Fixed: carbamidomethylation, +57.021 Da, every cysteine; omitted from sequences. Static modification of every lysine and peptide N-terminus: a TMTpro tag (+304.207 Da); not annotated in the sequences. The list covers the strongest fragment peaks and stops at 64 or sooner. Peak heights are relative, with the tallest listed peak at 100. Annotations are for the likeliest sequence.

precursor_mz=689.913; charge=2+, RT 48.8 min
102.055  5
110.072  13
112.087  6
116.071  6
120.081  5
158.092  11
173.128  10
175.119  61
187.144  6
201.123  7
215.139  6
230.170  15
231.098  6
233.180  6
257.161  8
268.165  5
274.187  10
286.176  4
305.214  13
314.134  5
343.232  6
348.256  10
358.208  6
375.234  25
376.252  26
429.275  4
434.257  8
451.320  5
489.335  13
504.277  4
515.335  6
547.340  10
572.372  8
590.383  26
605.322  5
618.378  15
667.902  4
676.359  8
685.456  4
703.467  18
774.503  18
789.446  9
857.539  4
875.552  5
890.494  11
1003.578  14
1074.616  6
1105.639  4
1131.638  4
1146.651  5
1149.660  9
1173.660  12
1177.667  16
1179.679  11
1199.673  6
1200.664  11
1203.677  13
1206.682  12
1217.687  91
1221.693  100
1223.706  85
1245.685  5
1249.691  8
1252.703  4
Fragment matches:
  102.055 imm E
  112.087 imm R-NH3
  158.092 y1-NH3+
  175.119 y1+
  257.161 y2-NH3+
  268.165 int TLA-H2O
  274.187 y2+
  286.176 int TLA
  305.214 cleaved tag
  348.256 a1+
  358.208 y3-NH3+
  375.234 y3+
  376.252 b1+
  489.335 b2+
  504.277 y4+
  572.372 b3-H2O+
  590.383 b3+
  605.322 y5+
  676.359 y6+
  685.456 b4-H2O+
  703.467 b4+
  774.503 b5+
  789.446 y7+
  857.539 b6-H2O+
  875.552 b6+
  890.494 y8+
  1003.578 y9+
  1105.639 b8+
Candidates:
* ALTLATETVR [near certain]
Molecular formula: C54[13C]7H108N14[15N]2O19; Calculated monoisotopic mass: 1377.8152 Da; Backbone bonds with an ion: 9 of 9; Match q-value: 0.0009; Source protein: T-complex protein 1 subunit delta (CCT4, P50991); Position in protein: 518-527; Taxon: Homo sapiens; Observed mass: 1377.811 Da; Peptide ends: one end was not made by the enzyme; Residues whose order the peaks leave open: none

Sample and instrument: The material is from Homo sapiens. The sample: strain: PC3; fraction: 12. Protein digestion was performed with trypsin. The measurements used Q Exactive as the mass spectrometer and HCD for fragmentation.